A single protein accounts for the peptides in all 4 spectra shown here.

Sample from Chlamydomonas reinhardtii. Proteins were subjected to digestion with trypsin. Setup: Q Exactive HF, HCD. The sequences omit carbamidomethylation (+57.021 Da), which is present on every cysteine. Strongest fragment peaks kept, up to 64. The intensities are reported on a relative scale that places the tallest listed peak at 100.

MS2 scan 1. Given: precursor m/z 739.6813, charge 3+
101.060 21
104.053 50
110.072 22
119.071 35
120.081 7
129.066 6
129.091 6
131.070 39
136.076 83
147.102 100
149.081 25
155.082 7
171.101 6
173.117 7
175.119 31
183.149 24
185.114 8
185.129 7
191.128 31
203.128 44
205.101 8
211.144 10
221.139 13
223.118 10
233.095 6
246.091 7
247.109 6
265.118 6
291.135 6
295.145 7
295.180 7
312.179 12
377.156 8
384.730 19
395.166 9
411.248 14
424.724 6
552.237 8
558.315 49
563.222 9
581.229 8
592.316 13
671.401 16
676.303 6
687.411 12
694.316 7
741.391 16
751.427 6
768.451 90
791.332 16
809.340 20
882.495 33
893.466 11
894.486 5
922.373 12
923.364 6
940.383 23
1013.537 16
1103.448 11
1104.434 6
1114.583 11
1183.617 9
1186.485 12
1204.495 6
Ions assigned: 175.119 (y1+) | 312.179 (y2+) | 411.248 (y3+) | 558.315 (y4+) | 671.401 (y5+) | 768.451 (y6+) | 384.730 (y6++) | 882.495 (y7+) | 1013.537 (y8+) | 1114.583 (y9+) | 395.166 (b3+) | 581.229 (b5+) | 694.316 (b6+) | 809.340 (b7+) | 940.383 (b8+) | 1103.448 (b9+) | 1204.495 (b10+) | 751.427 (y6-NH3+) | 377.156 (b3-H2O+) | 563.222 (b5-H2O+) | 676.303 (b6-H2O+) | 791.332 (b7-H2O+) | 922.373 (b8-H2O+) | 923.364 (b8-NH3+) | 1186.485 (b10-H2O+) | 183.149 (internal PI-CO) | 205.101 (internal TM-CO) | 211.144 (internal PI) | 233.095 (internal TM) | 246.091 (internal MN) | 247.109 (internal YT-H2O) | 265.118 (internal YT) | 104.053 (immonium M) | 110.072 (immonium H) | 120.081 (immonium F) | 136.076 (immonium Y)
Candidate: EQHGEIDMYTMNPIFVHR
Estimated probability: 99%

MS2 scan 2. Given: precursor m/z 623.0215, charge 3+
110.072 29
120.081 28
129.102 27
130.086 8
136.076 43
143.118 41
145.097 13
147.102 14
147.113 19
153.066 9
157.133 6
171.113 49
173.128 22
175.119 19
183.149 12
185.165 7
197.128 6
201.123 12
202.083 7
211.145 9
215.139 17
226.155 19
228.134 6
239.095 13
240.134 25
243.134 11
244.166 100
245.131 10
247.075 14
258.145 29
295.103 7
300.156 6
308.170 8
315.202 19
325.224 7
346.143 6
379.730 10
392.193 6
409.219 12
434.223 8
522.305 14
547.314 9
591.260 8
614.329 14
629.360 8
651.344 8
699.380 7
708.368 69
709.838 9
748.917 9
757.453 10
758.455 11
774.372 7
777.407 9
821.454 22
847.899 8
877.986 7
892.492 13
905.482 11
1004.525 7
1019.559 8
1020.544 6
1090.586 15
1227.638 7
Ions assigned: 147.113 (y1+) | 244.166 (y2+) | 315.202 (y3+) | 629.360 (y6+) | 1019.559 (y9+) | 1090.586 (y10+) | 1227.638 (y11+) | 614.329 (y11++) | 699.380 (y13++) | 748.917 (y14++) | 171.113 (b2+) | 258.145 (b3+) | 129.102 (y1-H2O+) | 130.086 (y1-NH3+) | 226.155 (y2-H2O+) | 240.134 (b3-H2O+) | 143.118 (a2+) | 173.128 (internal SL-CO) | 201.123 (internal SL) | 202.083 (internal NS) | 228.134 (internal LN) | 308.170 (internal GLH) | 110.072 (immonium H) | 136.076 (immonium Y)
Candidate: LGSLVGLHANYLNSLAPK
Estimated probability: 99%

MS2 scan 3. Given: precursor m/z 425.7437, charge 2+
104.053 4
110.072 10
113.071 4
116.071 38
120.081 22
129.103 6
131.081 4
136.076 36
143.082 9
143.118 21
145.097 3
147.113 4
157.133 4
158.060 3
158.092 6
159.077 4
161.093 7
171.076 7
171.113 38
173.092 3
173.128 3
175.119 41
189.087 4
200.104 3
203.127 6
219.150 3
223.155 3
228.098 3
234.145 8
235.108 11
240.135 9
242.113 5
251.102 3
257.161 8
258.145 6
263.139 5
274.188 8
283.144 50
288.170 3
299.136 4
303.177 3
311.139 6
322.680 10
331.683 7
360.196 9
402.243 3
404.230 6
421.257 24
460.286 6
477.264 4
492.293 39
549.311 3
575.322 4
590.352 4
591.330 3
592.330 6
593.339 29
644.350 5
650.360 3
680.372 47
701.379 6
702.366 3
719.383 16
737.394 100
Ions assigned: 175.119 (y1+) | 274.188 (y2+) | 421.257 (y3+) | 492.293 (y4+) | 593.339 (y5+) | 680.372 (y6+) | 737.394 (y7+) | 171.113 (b2+) | 258.145 (b3+) | 158.092 (y1-NH3+) | 257.161 (y2-NH3+) | 404.230 (y3-NH3+) | 288.170 (y5-H2O++) | 331.683 (y6-H2O++) | 719.383 (y7-H2O+) | 360.196 (y7-H2O++) | 240.135 (b3-H2O+) | 143.118 (a2+) | 145.097 (internal TA-CO) | 161.093 (internal ST-CO) | 171.076 (internal ST-H2O) | 173.092 (internal TA) | 189.087 (internal ST) | 120.081 (immonium F)
Candidate: LGSTAFVR
Estimated probability: 99%

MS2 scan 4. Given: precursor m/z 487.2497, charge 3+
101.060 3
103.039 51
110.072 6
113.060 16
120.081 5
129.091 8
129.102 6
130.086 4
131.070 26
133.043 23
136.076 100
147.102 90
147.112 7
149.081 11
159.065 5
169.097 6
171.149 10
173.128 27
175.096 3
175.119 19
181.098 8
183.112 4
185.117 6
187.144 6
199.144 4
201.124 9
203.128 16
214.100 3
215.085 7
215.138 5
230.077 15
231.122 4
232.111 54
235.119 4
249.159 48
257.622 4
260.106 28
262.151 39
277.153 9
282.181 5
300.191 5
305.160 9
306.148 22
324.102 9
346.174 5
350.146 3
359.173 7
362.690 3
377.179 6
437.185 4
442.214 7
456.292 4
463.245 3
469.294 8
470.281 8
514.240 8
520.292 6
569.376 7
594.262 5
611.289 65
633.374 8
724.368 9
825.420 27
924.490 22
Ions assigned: 175.119 (y1+) | 262.151 (y2+) | 377.179 (y3+) | 514.240 (y4+) | 257.622 (y4++) | 611.289 (y5+) | 306.148 (y5++) | 724.368 (y6+) | 362.690 (y6++) | 825.420 (y7+) | 924.490 (y8+) | 277.153 (b2+) | 437.185 (b3+) | 594.262 (y5-NH3+) | 249.159 (a2+) | 171.149 (internal VV-CO) | 173.128 (internal VT-CO) | 183.112 (internal VT-H2O) | 187.144 (internal TL-CO) | 199.144 (internal VV) | 201.124 (internal VT) | 215.138 (internal TL) | 232.111 (internal CV-CO) | 235.119 (internal PH) | 260.106 (internal CV) | 282.181 (internal VVT-H2O) | 300.191 (internal VVT) | 324.102 (internal YC) | 350.146 (internal PHD) | 359.173 (internal CVV) | 110.072 (immonium H) | 133.043 (immonium C(cam)) | 136.076 (immonium Y)
Candidate: LYCVVTLPHDSR
Estimated probability: 99%

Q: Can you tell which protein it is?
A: Cilia- and flagella-associated protein 61 (CFAP61, A8IF44).

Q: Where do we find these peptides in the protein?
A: LGSTAFVR (86-93), LYCVVTLPHDSR (425-436), EQHGEIDMYTMNPIFVHR (552-569), LGSLVGLHANYLNSLAPK (1045-1062).

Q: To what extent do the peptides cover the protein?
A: 56 of 1147 amino acid residues (5%).